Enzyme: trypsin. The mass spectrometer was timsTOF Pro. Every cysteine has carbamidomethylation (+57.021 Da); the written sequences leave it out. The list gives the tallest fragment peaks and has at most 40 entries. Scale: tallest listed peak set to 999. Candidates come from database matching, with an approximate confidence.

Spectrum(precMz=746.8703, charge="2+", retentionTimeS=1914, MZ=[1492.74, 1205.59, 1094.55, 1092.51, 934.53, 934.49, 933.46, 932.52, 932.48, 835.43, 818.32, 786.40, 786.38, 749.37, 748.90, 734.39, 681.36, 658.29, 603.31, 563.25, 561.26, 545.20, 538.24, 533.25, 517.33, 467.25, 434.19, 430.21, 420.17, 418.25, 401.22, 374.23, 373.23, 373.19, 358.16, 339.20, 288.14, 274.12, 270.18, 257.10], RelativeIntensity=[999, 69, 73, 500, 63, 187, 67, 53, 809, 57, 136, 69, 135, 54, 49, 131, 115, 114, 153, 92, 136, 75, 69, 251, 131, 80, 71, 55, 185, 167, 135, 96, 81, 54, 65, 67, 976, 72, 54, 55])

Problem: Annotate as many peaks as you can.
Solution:
y4	517.33
y6 +GC	734.39
y7 +T	835.43
y8 +P	932.48
y9 +C	1092.51
y10 +L	1205.59
y10^2	603.31
y12^2 +GV	681.36
b3 +MGV	288.14
b4 +L	401.22
b5 +C	561.26
y9-NH3^2	538.24
a5	533.25
prec	1492.74
internal-GVL	270.18
internal-LC	274.12
internal-GVLC	430.21
internal-PTGCE	545.20
internal-PTGCEL	658.29

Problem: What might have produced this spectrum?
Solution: MGVLCPTGCELKK - 0.99

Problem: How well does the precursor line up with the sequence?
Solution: Expected m/z 746.8697; deviation +0.8 ppm.

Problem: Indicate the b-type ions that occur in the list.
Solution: b3, b4 and b5.

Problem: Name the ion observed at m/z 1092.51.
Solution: At m/z 1092.51: y9, corresponding to the last 9 residues (CPTGCELKK), charge 1+.